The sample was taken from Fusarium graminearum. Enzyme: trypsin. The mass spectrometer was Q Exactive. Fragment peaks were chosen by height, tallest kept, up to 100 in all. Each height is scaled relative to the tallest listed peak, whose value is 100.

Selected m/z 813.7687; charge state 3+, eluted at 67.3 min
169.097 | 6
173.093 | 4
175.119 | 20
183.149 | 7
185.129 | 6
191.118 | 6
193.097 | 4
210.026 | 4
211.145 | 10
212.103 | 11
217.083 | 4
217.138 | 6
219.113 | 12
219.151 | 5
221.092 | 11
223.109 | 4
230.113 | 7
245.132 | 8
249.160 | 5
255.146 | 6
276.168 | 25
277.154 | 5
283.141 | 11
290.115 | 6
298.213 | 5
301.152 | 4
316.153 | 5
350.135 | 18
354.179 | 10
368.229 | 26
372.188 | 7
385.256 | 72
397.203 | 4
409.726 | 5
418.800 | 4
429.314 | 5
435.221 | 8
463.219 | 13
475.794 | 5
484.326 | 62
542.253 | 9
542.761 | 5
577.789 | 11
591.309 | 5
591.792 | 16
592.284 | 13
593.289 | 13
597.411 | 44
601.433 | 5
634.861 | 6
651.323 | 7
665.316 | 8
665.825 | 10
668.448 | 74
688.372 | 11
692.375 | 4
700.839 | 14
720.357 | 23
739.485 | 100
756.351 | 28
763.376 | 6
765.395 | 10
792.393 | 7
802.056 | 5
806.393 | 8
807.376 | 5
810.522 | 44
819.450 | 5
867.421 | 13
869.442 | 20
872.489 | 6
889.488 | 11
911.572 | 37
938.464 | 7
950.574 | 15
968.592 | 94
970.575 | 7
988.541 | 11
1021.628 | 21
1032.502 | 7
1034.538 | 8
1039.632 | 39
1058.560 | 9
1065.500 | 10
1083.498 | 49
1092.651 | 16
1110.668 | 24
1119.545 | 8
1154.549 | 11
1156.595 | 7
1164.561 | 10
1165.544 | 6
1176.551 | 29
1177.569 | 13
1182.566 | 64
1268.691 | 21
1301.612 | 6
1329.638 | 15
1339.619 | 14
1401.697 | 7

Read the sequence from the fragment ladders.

Given a precursor m/z of 813.7687 and a charge of 3+, the neutral mass equals 2438.284 Da.

y ladder (C-terminus first), start = water + proton (19.018):
y1 175.119: +156.101 = R
y3 385.256: +210.137 = a gap that may be L/I + P (this step gives no order)
y4 484.326: +99.070 = V
y5 597.411: +113.085 = L/I
y6 668.448: +71.037 = A
y7 739.485: +71.037 = A
y8 810.522: +71.037 = A
y9 911.572: +101.050 = T
y10 968.592: +57.020 = G
y11 1039.632: +71.040 = A
y12 1110.668: +71.036 = A
Final y -> MH+: 1328.62 = a stretch of undetermined residues

b ions, from the N-terminus, starting at a proton (1.007):
b2 221.092: +220.085 = a gap that may be G + Y (this step gives no order)
b3 350.135: +129.043 = E
b4 463.219: +113.084 = L/I
b5 591.309: +128.090 = K
b6 720.357: +129.048 = E
b7 867.421: +147.064 = F
b9 1083.498: +216.077 = a gap that may be D + T, or E + S (this step gives no order)
b10 1182.566: +99.068 = V
b11 1329.638: +147.072 = F

Putting the steps together: {220.085}ELKEF{216.077}VFAAGTAAALV{210.137}R. This is not a full sequence. Read L as L or I.

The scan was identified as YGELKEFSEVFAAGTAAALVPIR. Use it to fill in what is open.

220.085 Da is YG, whose residues add up to 220.085.
216.077 Da is SE, whose residues add up to 216.075.
210.137 Da is PI, whose residues add up to 210.137.
Calculated mass 2438.285 Da; observed 2438.284 Da.

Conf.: 0.99
Peak annotations:
173.093	internal TA
175.119	y1
183.149	internal PI-28
185.129	internal AL
191.118	internal FA-28
193.097	a2
211.145	internal PI
212.103	internal AGT-18
217.083	internal SE
219.113	internal FA
221.092	b2
230.113	internal AGT
301.152	internal AAGT
316.153	internal SEV
350.135	b3
368.229	y3-17
385.256	y3
463.219	b4
475.794	y10-18^2+
484.326	y4
542.253	b9^2+
591.309	b5
591.792	b10^2+
597.411	y5
665.316	b11^2+
668.448	y6
700.839	b12^2+
720.357	b6
739.485	y7
756.351	b14-17^2+
806.393	b15-18^2+
810.522	y8
867.421	b7
911.572	y9
950.574	y10-18
968.592	y10
1021.628	y11-18
1039.632	y11
1065.500	b9-18
1083.498	b9
1092.651	y12-18
1110.668	y12
1164.561	b10-18
1165.544	b10-17
1182.566	b10
1329.638	b11